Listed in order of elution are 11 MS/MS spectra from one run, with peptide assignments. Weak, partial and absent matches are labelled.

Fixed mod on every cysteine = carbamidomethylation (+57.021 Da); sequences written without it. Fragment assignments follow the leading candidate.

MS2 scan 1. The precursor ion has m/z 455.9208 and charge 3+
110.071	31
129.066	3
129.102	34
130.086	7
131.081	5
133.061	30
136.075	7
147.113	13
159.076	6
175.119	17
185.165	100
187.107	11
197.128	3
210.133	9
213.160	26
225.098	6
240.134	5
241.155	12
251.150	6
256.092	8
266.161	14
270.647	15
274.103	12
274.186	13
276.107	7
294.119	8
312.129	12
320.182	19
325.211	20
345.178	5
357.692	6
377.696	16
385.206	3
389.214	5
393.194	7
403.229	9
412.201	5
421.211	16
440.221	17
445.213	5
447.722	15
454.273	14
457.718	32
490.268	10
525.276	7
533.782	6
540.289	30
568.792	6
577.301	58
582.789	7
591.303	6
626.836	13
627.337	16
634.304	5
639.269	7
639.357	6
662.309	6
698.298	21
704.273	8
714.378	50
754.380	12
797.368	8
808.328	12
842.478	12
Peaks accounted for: y1 = 147.113, y3 = 389.214, y6 = 714.378, y6^2 = 357.692, y7 = 842.478, y8^2 = 490.268, y9^2 = 533.782, y10^2 = 577.301, y10^3 = 385.206, y11^2 = 626.836, b2 = 213.160, y1-H2O = 129.102, y1-NH3 = 130.086, y9-NH3^2 = 525.276, y10-NH3^2 = 568.792, a2 = 185.165, int SSH-H2O = 294.119, int SSH = 312.129, immonium H = 110.071, y11^2+i = 627.337
What it could be:
- LVSSHKPVQ(deam)NQK (good)
- LVSSHKPVQNQ(deam)K (speculative)
The fragments leave the site open.
Intensity explained: 46%; Protein match: Aurora kinase A (AURKA, O14965); Observed mass: 1364.741 Da
Another precursor seems to contribute: ASDVHEVR, 2+, precursor 456.73. Ions: b2 = 159.076, y1 = 175.119, b3 = 274.103, y2 = 274.186, y3 = 403.229, y4 = 540.289, b6 = 639.269, y5 = 639.357, y6 = 754.380

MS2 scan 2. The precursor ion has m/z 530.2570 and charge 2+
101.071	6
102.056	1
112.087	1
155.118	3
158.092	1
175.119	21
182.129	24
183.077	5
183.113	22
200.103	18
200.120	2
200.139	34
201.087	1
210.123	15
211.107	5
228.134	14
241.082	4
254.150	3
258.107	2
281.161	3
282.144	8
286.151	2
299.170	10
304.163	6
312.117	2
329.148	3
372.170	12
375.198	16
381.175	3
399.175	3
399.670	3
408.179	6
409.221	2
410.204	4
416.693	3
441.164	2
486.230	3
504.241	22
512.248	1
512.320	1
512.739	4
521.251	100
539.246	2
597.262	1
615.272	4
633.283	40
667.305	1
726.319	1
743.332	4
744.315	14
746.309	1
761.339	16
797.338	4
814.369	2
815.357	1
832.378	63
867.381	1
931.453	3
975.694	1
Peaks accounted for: y1 = 175.119, y2 = 304.163, y3 = 375.198, y4 = 504.241, y5 = 633.283, y6 = 761.339, y6^2 = 381.175, y7 = 832.378, y7^2 = 416.693, y8 = 931.453, b2 = 228.134, b3 = 299.170, y1-NH3 = 158.092, y2-H2O = 286.151, y4-H2O = 486.230, y5-H2O = 615.272, y6-H2O = 743.332, y6-NH3 = 744.315, y6-H2O^2 = 372.170, y7-H2O = 814.369, y7-NH3 = 815.357, y7-NH3^2 = 408.179, b2-H2O = 210.123, b2-NH3 = 211.107, b3-H2O = 281.161, b3-NH3 = 282.144, b4-H2O = 409.221, b4-NH3 = 410.204, b5-NH3 = 539.246, b6-H2O = 667.305, b8-H2O = 867.381, a1 = 101.071, a2 = 200.139, parent-H2O^2 = 521.251, int EA-H2O = 183.077, int AQ = 200.103, int EA = 201.087, int QQ(deam) = 258.107, int AQQ(deam) = 329.148, immonium E = 102.056, immonium R-NH3 = 112.087
What it could be:
- QVAQQ(deam)EAER (firm)
Intensity explained: 85%; Protein match: Prohibitin 1 (PHB1, P35232); Observed mass: 1058.499 Da

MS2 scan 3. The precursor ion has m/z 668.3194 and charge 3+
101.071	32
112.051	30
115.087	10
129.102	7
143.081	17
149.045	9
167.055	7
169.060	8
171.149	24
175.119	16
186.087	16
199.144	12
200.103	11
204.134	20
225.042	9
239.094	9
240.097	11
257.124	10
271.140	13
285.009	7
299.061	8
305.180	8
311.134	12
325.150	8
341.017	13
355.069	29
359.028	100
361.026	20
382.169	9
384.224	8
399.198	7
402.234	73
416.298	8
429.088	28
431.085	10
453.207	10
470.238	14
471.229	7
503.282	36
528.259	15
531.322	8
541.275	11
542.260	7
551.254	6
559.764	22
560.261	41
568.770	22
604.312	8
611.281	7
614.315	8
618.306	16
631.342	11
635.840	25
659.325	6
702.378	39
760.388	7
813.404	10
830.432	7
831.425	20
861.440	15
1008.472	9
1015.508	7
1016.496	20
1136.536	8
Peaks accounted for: y2 = 204.134, y3 = 305.180, y4 = 402.234, y5 = 503.282, y6 = 631.342, y7 = 702.378, y8 = 831.425, y10 = 1016.496, b2 = 143.081, b3 = 271.140, b4 = 399.198, b5 = 470.238, b6 = 541.275, y1-H2O = 129.102, y4-H2O = 384.224, y6-NH3 = 614.315, y8-H2O = 813.404, b4-NH3 = 382.169, b5-NH3 = 453.207, b7-NH3 = 611.281, a2 = 115.087, immonium Q = 101.071
What it could be:
- AAQQAASSSGQGQQ(deam)AQTPTGK (tentative)
- AAQQAASSSGQGQ(deam)QAQTPTGK (speculative)
- AAQQAASSSGQ(deam)GQQAQTPTGK (speculative)
The fragments leave the site open.
Protein match: Casein kinase I isoform alpha (CSNK1A1, P48729); Observed mass: 2001.936 Da

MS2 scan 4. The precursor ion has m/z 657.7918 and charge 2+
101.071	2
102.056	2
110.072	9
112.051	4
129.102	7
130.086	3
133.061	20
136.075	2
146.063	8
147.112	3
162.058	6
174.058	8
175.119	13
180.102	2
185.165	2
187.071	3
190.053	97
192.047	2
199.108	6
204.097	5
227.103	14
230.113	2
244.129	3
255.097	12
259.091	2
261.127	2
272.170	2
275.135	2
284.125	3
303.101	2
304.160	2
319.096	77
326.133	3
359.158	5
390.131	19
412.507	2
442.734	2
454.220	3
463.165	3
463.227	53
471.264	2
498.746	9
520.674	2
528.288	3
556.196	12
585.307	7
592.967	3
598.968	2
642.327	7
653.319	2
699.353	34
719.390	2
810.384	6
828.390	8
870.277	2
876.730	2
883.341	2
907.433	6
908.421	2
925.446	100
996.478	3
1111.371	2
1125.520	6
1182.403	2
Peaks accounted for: y1 = 175.119, y5 = 471.264, y6 = 528.288, y7 = 585.307, y8 = 642.327, y9 = 699.353, y10 = 828.390, y11 = 925.446, y11^2 = 463.227, y12 = 996.478, y12^2 = 498.746, y13 = 1125.520, b1 = 190.053, b2 = 319.096, b3 = 390.131, y10-H2O = 810.384, y11-H2O = 907.433, y11-NH3 = 908.421, y11-H2O^2 = 454.220, b2-CH4SO = 255.097, b3-CH4SO = 326.133, a1 = 162.058, int EG = 187.071, int PE-CO = 199.108, int PE = 227.103, int PEG = 284.125, immonium E = 102.056
What it could be:
- (ac)-M(ox)EAPEGGGGGPAAR (firm)
Intensity explained: 78%; Protein match: Cyclin-Q (CCNQ, Q8N1B3); Observed mass: 1313.569 Da

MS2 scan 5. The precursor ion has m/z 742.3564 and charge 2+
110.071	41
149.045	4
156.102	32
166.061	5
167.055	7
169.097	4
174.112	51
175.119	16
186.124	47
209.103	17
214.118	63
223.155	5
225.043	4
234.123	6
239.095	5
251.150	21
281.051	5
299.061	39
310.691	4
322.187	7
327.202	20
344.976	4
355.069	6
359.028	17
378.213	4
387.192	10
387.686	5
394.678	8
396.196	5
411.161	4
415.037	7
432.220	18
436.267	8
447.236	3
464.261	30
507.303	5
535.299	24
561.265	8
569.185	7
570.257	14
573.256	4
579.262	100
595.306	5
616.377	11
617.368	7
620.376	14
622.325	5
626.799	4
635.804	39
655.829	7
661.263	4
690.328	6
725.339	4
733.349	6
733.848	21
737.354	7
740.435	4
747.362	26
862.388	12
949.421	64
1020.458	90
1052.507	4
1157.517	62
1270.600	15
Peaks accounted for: y1 = 175.119, y4 = 432.220, y5 = 561.265, y7 = 747.362, y8 = 862.388, y9 = 949.421, y10 = 1020.458, y11 = 1157.517, y11^2 = 579.262, y12 = 1270.600, y12^2 = 635.804, b2 = 214.118, b3 = 327.202, b4 = 464.261, b5 = 535.299, b6 = 622.325, b7 = 737.354, b10 = 1052.507, y11-H2O^2 = 570.257, y12-H2O^2 = 626.799, b4-NH3 = 447.236, a2 = 186.124, a4 = 436.267, a5 = 507.303, parent-H2O^2 = 733.349, parent-NH3^2 = 733.848, int HA = 209.103, int IH-CO = 223.155, int IH = 251.150, int IHA = 322.187, int HASD = 411.161, immonium H = 110.071
What it could be:
- NVIHASDSVEGAQ(deam)R (good)
Intensity explained: 73%; Protein match: Nucleoside diphosphate kinase, mitochondrial (NME4, O00746); Observed mass: 1482.698 Da

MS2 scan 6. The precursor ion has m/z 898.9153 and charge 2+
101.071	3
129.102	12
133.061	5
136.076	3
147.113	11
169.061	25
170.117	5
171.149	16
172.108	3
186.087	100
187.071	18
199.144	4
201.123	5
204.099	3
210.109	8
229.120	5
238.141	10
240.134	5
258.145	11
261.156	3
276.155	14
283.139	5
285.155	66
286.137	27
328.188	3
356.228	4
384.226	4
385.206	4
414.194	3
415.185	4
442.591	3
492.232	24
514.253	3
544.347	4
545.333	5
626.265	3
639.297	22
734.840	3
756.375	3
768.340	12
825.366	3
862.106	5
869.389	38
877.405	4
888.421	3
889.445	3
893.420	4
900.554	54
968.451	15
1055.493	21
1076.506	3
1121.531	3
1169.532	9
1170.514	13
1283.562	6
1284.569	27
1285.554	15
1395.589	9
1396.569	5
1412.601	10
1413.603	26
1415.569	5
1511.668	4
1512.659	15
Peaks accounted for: y1 = 147.113, y2 = 276.155, y4 = 492.232, y5 = 639.297, y6 = 768.340, y7 = 869.389, y8 = 968.451, y9 = 1055.493, y10 = 1170.514, y11 = 1284.569, y12 = 1413.603, y13 = 1512.659, b2 = 186.087, b3 = 285.155, b4 = 384.226, y1-H2O = 129.102, y2-H2O = 258.145, y12-H2O = 1395.589, y12-NH3 = 1396.569, b2-NH3 = 169.061, a4 = 356.228, int VV-CO = 171.149, int VV = 199.144, int VT = 201.123, int VE = 229.120, int VVE = 328.188, immonium Q = 101.071
What it could be:
- GQVVENN(deam)SVTEFSEEK (tentative)
- GQVVEN(deam)NSVTEFSEEK (speculative)
The fragments leave the site open.
Protein match: Serine/threonine-protein kinase RIO2 (RIOK2, Q9BVS4); Observed mass: 1795.816 Da

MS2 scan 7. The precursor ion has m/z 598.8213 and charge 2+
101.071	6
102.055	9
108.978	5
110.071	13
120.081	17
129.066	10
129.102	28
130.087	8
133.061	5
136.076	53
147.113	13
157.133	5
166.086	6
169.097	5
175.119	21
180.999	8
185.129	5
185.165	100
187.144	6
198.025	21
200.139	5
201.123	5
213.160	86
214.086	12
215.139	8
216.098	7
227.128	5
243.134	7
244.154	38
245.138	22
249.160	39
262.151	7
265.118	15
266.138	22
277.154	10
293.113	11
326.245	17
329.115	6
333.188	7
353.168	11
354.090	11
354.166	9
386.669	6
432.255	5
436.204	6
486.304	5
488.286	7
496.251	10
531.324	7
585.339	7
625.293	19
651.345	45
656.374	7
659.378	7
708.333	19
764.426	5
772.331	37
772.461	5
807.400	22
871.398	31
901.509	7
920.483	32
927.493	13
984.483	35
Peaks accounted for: y1 = 175.119, y2 = 262.151, y3 = 333.188, y4 = 496.251, y5 = 625.293, y6 = 772.331, y6^2 = 386.669, y7 = 871.398, y7^2 = 436.204, y8 = 984.483, b2 = 213.160, b3 = 326.245, y6-CH4SO = 708.333, y7-CH4SO = 807.400, y8-CH4SO = 920.483, a2 = 185.165, int EY-CO = 265.118, int EY = 293.113, immonium E = 102.055, immonium Y = 136.076
What it could be:
- IVIVM(ox)EYASR (firm)
Intensity explained: 52%; Protein match: NUAK family SNF1-like kinase 2 (NUAK2, Q9H093); Observed mass: 1195.628 Da

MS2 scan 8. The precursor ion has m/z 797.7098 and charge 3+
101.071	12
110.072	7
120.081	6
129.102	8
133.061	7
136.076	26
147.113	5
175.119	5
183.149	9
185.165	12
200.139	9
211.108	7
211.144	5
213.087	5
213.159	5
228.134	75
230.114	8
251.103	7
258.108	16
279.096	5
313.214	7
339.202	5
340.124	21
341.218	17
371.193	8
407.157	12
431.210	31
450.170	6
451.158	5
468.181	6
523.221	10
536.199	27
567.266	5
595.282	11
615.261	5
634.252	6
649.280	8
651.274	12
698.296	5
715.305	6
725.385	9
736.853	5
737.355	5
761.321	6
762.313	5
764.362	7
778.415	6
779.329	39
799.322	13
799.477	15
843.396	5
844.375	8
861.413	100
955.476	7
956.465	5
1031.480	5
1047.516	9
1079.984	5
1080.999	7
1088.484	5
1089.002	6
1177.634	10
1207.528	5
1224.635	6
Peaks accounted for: y1 = 147.113, y4 = 523.221, y5 = 651.274, y6 = 764.362, y7 = 861.413, y7^2 = 431.210, y9 = 1047.516, y10 = 1207.528, b2 = 228.134, b3 = 341.218, b7 = 725.385, b9 = 955.476, y1-H2O = 129.102, y5-NH3 = 634.252, y7-H2O = 843.396, y7-NH3 = 844.375, b2-NH3 = 211.108, a2 = 200.139, int IP-CO = 183.149, int IP = 211.144, int PD = 213.087, int TQ = 230.114, int PIQ = 339.202, int PDTATE = 615.261, int PIQCTD = 715.305, immonium Q = 101.071
What it could be:
- LNIPDTATETQCSVPIQCTDK (firm)
Intensity explained: 52%; Protein match: TRAF family member-associated NF-kappa-B activator (TANK, Q92844); Observed mass: 2390.108 Da

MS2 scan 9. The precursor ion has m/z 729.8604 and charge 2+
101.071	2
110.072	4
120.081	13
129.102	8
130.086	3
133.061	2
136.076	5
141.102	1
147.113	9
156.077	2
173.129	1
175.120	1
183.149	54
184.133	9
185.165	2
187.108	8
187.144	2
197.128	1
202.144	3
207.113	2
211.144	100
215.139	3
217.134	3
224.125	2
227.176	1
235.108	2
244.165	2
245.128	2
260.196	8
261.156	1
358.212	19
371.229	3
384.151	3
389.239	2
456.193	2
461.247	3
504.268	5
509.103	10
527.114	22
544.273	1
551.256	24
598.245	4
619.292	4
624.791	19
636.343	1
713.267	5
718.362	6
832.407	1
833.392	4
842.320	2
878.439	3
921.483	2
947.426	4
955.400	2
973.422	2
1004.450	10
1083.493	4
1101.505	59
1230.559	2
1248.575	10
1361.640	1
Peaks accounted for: y1 = 147.113, y2 = 260.196, y3 = 389.239, y4 = 504.268, y5 = 619.292, y6 = 718.362, y7 = 833.392, y8 = 947.426, y9 = 1004.450, y10 = 1101.505, y10^2 = 551.256, y11 = 1248.575, y11^2 = 624.791, b2 = 211.144, b3 = 358.212, y1-H2O = 129.102, y1-NH3 = 130.086, y3-H2O = 371.229, y10-H2O = 1083.493, y11-H2O = 1230.559, a2 = 183.149, int FP-CO = 217.134, int FP = 245.128, int PGND = 384.151, int PGNDVD = 598.245, immonium F = 120.081
What it could be:
- PLFPGNDVDDQ(deam)LK (firm)
Intensity explained: 77%; Protein match: Cyclin-dependent kinase 5 (CDK5, Q00535); Observed mass: 1457.706 Da

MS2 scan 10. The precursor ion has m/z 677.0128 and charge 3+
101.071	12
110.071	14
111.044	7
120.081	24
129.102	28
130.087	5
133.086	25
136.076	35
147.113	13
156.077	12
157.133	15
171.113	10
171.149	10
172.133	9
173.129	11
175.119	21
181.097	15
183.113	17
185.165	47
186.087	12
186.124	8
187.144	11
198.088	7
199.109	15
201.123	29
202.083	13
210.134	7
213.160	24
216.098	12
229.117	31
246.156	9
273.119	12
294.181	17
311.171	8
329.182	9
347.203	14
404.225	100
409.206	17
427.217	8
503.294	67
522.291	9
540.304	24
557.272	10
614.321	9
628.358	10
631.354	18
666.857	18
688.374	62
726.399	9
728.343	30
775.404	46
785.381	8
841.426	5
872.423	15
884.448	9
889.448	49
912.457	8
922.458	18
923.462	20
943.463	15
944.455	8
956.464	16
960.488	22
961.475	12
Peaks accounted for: y1 = 175.119, y2 = 246.156, y3 = 347.203, y4 = 404.225, y5 = 503.294, y6 = 631.354, y7 = 688.374, y8 = 775.404, y9 = 889.448, y10 = 960.488, b2 = 229.117, b4 = 427.217, b5 = 540.304, b7 = 726.399, b8 = 841.426, b9 = 956.464, y6-NH3 = 614.321, y9-NH3 = 872.423, y10-NH3 = 943.463, b4-H2O = 409.206, b5-H2O = 522.291, a2 = 201.123, int PT-CO = 171.113, int PT-H2O = 181.097, int AN = 186.087, int PT = 199.109, int NS = 202.083, int ANS = 273.119, int VGTA = 329.182, immonium Q = 101.071
What it could be:
- LDPTLSVDDLANSGQVGTAR (firm)
Intensity explained: 57%; Protein match: TGF-beta receptor type-2 (TGFBR2, P37173); Observed mass: 2028.017 Da

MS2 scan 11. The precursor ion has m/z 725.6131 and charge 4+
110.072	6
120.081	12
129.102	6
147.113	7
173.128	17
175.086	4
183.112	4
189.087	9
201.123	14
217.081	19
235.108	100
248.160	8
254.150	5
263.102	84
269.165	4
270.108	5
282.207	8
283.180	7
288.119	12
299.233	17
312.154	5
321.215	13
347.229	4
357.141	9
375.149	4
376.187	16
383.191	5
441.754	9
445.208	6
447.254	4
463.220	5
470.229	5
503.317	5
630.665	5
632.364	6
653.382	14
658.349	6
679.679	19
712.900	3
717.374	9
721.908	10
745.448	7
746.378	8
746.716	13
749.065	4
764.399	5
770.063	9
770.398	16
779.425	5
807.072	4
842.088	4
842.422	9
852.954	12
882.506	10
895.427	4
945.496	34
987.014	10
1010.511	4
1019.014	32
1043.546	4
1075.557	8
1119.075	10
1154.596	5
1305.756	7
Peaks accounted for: y1 = 147.113, y2 = 248.160, y3 = 347.229, y5 = 503.317, y6 = 632.364, y7 = 745.448, y8 = 882.506, y8^2 = 441.754, y12 = 1305.756, y12^2 = 653.382, y13^2 = 721.908, y14^2 = 779.425, y15^2 = 852.954, y17^2 = 945.496, y17^3 = 630.665, y18^2 = 1019.014, y18^3 = 679.679, y19^2 = 1075.557, y19^3 = 717.374, y20^2 = 1119.075, y20^3 = 746.378, y21^2 = 1154.596, y21^3 = 770.063, y23^3 = 842.088, b2 = 263.102, b3 = 376.187, b4 = 463.220, y1-H2O = 129.102, y13-H2O^2 = 712.900, y18-CH4SO^2 = 987.014, y18-NH3^2 = 1010.511, b4-H2O = 445.208, a2 = 235.108, int LS-CO = 173.128, int LS-H2O = 183.112, int SE-CO = 189.087, int LS = 201.123, int SE = 217.081, int SEA-H2O = 270.108, int SEA = 288.119, int SEAS = 375.149, immonium H = 110.072, immonium F = 120.081, y20^3+i = 746.716, y21^3+i = 770.398, y23^3+i = 842.422
What it could be:
- DFLSEASIM(ox)GQFDHPNVIHLEGVVTK (firm)
Intensity explained: 85%; Protein match: Ephrin type-B receptor 2 (EPHB2, P29323); Observed mass: 2898.423 Da

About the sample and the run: Species: Homo sapiens. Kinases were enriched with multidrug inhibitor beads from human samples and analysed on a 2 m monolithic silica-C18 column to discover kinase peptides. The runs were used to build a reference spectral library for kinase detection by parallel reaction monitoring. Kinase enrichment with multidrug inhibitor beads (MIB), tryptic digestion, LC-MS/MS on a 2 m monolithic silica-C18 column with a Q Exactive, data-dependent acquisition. Sample details: extract: multidrug inhibitor bead kinase enrichment; method: 2 m monolithic silica-C18 column, Q Exactive. The protein sample was treated with trypsin for digestion. Dissociation method: HCD.